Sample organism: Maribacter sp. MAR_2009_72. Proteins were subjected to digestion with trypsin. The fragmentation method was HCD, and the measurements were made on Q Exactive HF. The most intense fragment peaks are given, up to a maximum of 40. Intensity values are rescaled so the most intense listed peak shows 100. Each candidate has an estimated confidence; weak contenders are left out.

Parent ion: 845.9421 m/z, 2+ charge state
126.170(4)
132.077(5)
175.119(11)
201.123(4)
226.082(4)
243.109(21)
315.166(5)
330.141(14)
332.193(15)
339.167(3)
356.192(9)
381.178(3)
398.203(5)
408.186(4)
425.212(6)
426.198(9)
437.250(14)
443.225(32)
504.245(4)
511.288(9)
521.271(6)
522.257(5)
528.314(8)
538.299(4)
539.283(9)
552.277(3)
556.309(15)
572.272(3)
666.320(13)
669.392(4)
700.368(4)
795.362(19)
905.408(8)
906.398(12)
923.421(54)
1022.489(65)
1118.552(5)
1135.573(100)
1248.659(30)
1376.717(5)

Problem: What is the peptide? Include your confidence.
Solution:
1. LSNQILVQENDYVR 0.99

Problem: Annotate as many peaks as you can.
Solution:
175.119 y1
437.250 y3
552.277 y4
666.320 y5
795.362 y6
923.421 y7
1022.489 y8
1135.573 y9
1248.659 y10
1376.717 y11
201.123 b2
315.166 b3
443.225 b4
556.309 b5
669.392 b6
905.408 y7-H2O
906.398 y7-NH3
1118.552 y9-NH3
425.212 b4-H2O
426.198 b4-NH3
538.299 b5-H2O
539.283 b5-NH3
528.314 a5
243.109 NQ internal
330.141 SNQ internal
356.192 NQI internal

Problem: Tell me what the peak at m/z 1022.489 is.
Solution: The identity of the m/z 1022.489 peak is y8: the last 8 residues (VQENDYVR), charge 1+.

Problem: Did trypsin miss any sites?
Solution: It has none.

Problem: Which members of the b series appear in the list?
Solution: b2, b3, b4, b5 and b6.

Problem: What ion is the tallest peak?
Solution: m/z 1135.573: y9, the last 9 residues (LVQENDYVR), charge 1+.